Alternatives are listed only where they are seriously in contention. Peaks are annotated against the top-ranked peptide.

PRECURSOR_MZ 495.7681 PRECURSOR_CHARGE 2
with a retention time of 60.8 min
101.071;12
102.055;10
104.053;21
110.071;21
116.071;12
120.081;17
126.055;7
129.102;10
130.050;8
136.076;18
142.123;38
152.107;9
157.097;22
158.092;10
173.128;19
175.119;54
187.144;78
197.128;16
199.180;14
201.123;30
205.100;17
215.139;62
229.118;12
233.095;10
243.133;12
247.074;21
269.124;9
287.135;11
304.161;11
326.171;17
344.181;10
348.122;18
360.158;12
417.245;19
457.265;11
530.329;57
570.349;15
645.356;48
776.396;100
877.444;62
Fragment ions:
* 102.055 = Imm-E
* 104.053 = Imm-M
* 158.092 = y1-NH3
* 175.119 = y1
* 187.144 = a2
* 197.128 = b2-H2O
* 201.123 = int DI-CO
* 205.100 = int TM-CO
* 215.139 = b2
* 229.118 = int DI
* 233.095 = int TM
* 243.133 = int IE
* 247.074 = int MD
* 287.135 = y2-NH3
* 304.161 = y2
* 348.122 = int TMD
* 360.158 = int MDI
* 417.245 = y3
* 530.329 = y4
* 645.356 = y5
* 776.396 = y6
* 877.444 = y7
Peptide call: ITMDIIER [99%]
Formula: C42H75N11O14S; Calculated mass: 989.5216 Da; Precursor error: +0.1 ppm; Share of listed intensity explained: 72%; Cleavages seen: 7 of 7; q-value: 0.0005; Source protein: Bm5991 (Bm5991, A0A0H5S752); Residues: 60-67; Organism: Brugia malayi; Order not shown by the fragments: none

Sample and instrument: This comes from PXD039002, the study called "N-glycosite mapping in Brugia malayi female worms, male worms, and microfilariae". Sample origin: Brugia malayi. Experimental condition: material: microfilariae; time: microfilariae; treatment: PNGase F deglycosylation in 18O water; extract: total tryptic peptides (no enrichment). Protein digestion was performed with trypsin. Mass spectrometer Q Exactive, fragmentation HCD.